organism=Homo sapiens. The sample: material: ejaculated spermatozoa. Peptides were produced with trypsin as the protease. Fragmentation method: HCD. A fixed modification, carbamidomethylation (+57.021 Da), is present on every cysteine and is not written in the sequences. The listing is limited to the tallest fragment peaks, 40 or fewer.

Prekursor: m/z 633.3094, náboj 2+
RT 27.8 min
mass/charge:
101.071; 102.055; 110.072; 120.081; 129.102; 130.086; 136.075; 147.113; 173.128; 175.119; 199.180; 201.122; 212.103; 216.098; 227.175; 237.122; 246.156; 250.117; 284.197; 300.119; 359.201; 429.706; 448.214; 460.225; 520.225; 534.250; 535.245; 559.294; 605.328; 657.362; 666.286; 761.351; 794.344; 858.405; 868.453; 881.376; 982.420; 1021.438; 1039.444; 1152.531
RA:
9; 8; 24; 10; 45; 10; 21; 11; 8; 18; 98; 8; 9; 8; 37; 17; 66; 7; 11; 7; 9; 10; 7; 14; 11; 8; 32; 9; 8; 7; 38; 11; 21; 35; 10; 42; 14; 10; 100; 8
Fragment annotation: 175.119 (y1 +R), 246.156 (y2 +A), 448.214 (y4 +SD), 535.245 (y5 +S), 666.286 (y6 +M), 794.344 (y7 +Q), 881.376 (y8 +S), 982.420 (y9 +T), 1039.444 (y10 +G), 520.225 (y10^2), 1152.531 (y11 +L), 227.175 (b2 +LL), 284.197 (b3 +G), 1021.438 (y10-H2O), 199.180 (a2), 216.098 (int(SQ)), 101.071 (Imm-Q)
Candidate: LLGTSQMSSDAR, 99%
Mods: none | Elemental formula: C50H88N16O20S | Theoretical neutral mass: 1264.6082 Da | Error: -3.1 ppm | Backbone bonds with an ion: 10 of 11